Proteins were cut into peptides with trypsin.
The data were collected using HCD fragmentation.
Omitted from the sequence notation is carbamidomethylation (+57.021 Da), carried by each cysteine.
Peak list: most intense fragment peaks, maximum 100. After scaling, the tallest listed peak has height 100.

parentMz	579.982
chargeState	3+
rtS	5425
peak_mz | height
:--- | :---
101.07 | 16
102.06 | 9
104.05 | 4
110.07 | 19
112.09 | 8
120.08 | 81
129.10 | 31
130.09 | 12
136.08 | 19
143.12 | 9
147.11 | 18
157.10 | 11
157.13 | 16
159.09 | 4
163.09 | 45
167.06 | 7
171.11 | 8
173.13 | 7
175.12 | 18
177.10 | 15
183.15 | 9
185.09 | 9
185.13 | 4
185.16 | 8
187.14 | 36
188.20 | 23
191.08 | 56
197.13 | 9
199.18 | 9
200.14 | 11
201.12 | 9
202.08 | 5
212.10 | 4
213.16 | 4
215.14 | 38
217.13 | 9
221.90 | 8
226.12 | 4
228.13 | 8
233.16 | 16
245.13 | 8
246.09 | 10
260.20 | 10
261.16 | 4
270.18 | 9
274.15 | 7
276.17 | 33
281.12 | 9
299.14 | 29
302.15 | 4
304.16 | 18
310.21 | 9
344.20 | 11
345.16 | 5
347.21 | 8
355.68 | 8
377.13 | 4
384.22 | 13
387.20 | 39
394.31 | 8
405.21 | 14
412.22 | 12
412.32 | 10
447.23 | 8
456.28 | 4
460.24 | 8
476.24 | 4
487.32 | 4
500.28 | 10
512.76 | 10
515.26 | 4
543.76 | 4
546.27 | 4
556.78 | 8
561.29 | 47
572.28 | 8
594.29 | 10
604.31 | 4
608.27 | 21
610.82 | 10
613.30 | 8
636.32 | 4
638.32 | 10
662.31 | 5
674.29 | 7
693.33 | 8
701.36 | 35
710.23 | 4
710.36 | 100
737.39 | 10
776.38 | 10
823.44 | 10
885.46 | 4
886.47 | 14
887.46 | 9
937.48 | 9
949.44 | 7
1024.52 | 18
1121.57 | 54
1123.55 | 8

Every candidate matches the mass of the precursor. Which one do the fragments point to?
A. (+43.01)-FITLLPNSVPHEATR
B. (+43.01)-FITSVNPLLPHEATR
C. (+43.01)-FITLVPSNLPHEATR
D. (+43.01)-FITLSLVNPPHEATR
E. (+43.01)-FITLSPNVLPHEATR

C, namely (+43.01)-FITLVPSNLPHEATR. The b and y ions that match come to 11 for A, 12 for B, 18 for C, 11 for D and 13 for E.

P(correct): 99%
Ions assigned:
175.12  y1
276.17  y2
347.21  y3
476.24  y4
613.30  y5
710.36  y6
355.68  y6++
823.44  y7
412.22  y7++
937.48  y8
1024.52  y9
512.76  y9++
1121.57  y10
561.29  y10++
610.82  y11++
191.08  b1
304.16  b2
405.21  b3
693.33  y6-NH3
460.24  y8-H2O++
387.20  b3-H2O
500.28  b4-H2O
163.09  a1
157.10  int. PS-CO
185.09  int. PS
185.16  int. LV-CO
187.14  int. IT-CO
197.13  int. VP
200.14  int. NL-CO
202.08  int. SN
213.16  int. LV
215.14  int. IT
228.13  int. NL
281.12  int. PSN-H2O
299.14  int. PSN
310.21  int. LVP
102.06  immonium E
110.07  immonium H
112.09  immonium R-NH3
120.08  immonium F